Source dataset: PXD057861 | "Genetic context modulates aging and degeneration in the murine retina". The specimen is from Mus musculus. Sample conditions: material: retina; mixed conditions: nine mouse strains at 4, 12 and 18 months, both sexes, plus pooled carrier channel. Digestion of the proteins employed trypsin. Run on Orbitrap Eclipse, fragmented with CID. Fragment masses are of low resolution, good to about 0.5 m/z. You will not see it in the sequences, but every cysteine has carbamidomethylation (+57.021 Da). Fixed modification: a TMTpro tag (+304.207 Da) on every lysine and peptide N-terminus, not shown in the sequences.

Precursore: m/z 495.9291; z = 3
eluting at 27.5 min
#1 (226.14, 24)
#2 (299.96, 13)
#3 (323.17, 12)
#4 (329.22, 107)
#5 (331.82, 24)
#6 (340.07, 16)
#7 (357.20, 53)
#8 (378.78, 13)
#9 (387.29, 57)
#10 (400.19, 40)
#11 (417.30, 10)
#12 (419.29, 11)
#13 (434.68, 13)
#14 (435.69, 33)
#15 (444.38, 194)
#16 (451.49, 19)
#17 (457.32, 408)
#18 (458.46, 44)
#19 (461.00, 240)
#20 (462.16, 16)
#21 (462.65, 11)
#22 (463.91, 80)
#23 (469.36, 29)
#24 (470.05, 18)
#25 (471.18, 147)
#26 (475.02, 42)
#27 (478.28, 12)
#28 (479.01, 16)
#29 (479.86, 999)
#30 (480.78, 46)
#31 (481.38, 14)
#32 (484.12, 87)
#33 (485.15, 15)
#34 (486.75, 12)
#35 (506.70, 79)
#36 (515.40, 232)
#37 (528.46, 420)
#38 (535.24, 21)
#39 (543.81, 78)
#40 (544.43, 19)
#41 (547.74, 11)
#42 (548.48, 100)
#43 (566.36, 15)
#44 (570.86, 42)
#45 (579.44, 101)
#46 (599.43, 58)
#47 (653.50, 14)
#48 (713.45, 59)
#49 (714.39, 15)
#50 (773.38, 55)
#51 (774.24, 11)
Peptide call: NEPQNAAGAPGR (secure, 99%)
Molecular formula: C55[13C]7H101N19[15N]2O21
Error: -0.1 ppm
Share of listed intensity explained: 71%
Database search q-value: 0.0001
Protein match: Ras-related protein Rab-5C (Rab5c, P35278)
Protein positions: 185-196
Taxon: Mus musculus
Precursor neutral mass: 1484.765 Da
Peak annotations:
#1 (226.14, 24) n/a
#2 (299.96, 13) n/a
#3 (323.17, 12) n/a
#4 (329.22, 107) y(3)
#5 (331.82, 24) n/a
#6 (340.07, 16) n/a
#7 (357.20, 53) y(8)^2
#8 (378.78, 13) n/a
#9 (387.29, 57) n/a
#10 (400.19, 40) y(4)
#11 (417.30, 10) n/a
#12 (419.29, 11) n/a
#13 (434.68, 13) n/a
#14 (435.69, 33) n/a
#15 (444.38, 194) b(5)^2
#16 (451.49, 19) n/a
#17 (457.32, 408) y(5)
#18 (458.46, 44) y(5) isotope
#19 (461.00, 240) n/a
#20 (462.16, 16) n/a
#21 (462.65, 11) n/a
#22 (463.91, 80) n/a
#23 (469.36, 29) n/a
#24 (470.05, 18) n/a
#25 (471.18, 147) n/a
#26 (475.02, 42) n/a
#27 (478.28, 12) n/a
#28 (479.01, 16) n/a
#29 (479.86, 999) b(6)^2
#30 (480.78, 46) n/a
#31 (481.38, 14) n/a
#32 (484.12, 87) n/a
#33 (485.15, 15) n/a
#34 (486.75, 12) n/a
#35 (506.70, 79) n/a
#36 (515.40, 232) b(7)^2
#37 (528.46, 420) y(6)
#38 (535.24, 21) n/a
#39 (543.81, 78) b(8)^2
#40 (544.43, 19) n/a
#41 (547.74, 11) n/a
#42 (548.48, 100) b(2)
#43 (566.36, 15) n/a
#44 (570.86, 42) n/a
#45 (579.44, 101) b(9)^2
#46 (599.43, 58) y(7)
#47 (653.50, 14) n/a
#48 (713.45, 59) y(8)
#49 (714.39, 15) y(8) isotope
#50 (773.38, 55) b(4)
#51 (774.24, 11) b(4) isotope